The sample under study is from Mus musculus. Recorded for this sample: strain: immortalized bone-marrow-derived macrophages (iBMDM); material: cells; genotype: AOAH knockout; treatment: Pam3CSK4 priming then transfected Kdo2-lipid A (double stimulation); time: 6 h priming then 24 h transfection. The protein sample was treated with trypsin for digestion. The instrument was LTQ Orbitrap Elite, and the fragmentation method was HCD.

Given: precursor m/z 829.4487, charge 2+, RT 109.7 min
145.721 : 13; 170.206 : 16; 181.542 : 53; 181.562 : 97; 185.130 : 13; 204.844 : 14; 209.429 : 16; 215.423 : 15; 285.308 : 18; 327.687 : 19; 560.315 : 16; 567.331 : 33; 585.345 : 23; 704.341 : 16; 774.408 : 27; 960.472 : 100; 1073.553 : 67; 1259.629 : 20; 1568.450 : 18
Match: ALITWIGEDVSGLQR (prob. 0.90)
Modified residues: none
Molecular formula: C74H120N20O23
Matched intensity: 50%
Backbone bonds with an ion: 6 of 14
Organism: Mus musculus
Cleavage: one end was not made by the enzyme
Residues whose order the peaks leave open: A1-L2, I3-T4, G7-E8, D9-V10, S11-R15
Fragment matches: {"y(9)": 960.47, "y(10)": 1073.55, "b(5)-H2O": 567.33, "y(7)": 774.41, "b(5)": 585.35, "y(11)": 1259.63, "y(5)": 560.32, "b(2)": 185.13}